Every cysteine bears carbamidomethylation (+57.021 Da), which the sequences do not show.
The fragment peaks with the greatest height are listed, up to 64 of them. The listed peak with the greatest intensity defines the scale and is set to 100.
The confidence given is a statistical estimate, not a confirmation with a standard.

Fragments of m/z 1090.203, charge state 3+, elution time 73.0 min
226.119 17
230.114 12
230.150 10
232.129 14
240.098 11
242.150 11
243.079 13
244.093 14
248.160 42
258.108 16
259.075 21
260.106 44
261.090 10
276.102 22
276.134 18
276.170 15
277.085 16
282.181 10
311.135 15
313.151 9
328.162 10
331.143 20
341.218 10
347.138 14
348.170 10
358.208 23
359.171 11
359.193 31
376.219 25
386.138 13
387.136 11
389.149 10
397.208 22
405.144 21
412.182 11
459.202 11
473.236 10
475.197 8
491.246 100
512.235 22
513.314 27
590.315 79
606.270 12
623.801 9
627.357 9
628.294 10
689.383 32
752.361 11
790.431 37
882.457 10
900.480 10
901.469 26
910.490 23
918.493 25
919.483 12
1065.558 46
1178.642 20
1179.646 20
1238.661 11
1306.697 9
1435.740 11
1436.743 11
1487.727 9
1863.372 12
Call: MQAQFKPLADDLQAQM(+15.99)EQLFQTVVDQTK as its M+1 isotope (0.80) or MEAQFKPLADDLQAQM(+15.99)EQLFQTVVDQTK (0.05) or none of these (0.15)
Different peptides fit this precursor.
Ion assignments (first sequence): 248.160 (y2), 376.219 (y3), 491.246 (y4), 590.315 (y5), 689.383 (y6), 790.431 (y7), 918.493 (y8), 1065.558 (y9), 1178.642 (y10), 1306.697 (y11), 1435.740 (y12), 260.106 (b2), 331.143 (b3), 459.202 (b4), 606.270 (b5), 230.150 (y2-H2O), 358.208 (y3-H2O), 359.193 (y3-NH3), 473.236 (y4-H2O), 900.480 (y8-H2O), 901.469 (y8-NH3), 243.079 (b2-NH3), 359.171 (b6-NH3++), 230.114 (int QT), 240.098 (int EQ-H2O), 242.150 (int LQ), 244.093 (int DQ), 258.108 (int EQ), 259.075 (int M(+15.99)E-H2O), 276.102 (int QM(+15.99)), 276.134 (int QF), 276.170 (int FK), 277.085 (int M(+15.99)E), 282.181 (int PLA), 328.162 (int QAQ), 347.138 (int AQM(+15.99)), 387.136 (int QM(+15.99)E-H2O), 397.208 (int PLAD), 405.144 (int QM(+15.99)E), 475.197 (int QAQM(+15.99)), 512.235 (int PLADD), 1179.646 (y10 isotope), 1436.743 (y12 isotope)

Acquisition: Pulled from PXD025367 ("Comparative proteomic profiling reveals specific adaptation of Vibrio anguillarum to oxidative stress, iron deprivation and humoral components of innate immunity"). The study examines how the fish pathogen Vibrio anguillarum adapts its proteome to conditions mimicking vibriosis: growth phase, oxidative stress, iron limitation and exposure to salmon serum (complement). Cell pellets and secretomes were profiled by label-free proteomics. Conditions of this sample: organism: Vibrio anguillarum. The digesting enzyme was trypsin. How were the spectra acquired? On Q Exactive, using HCD.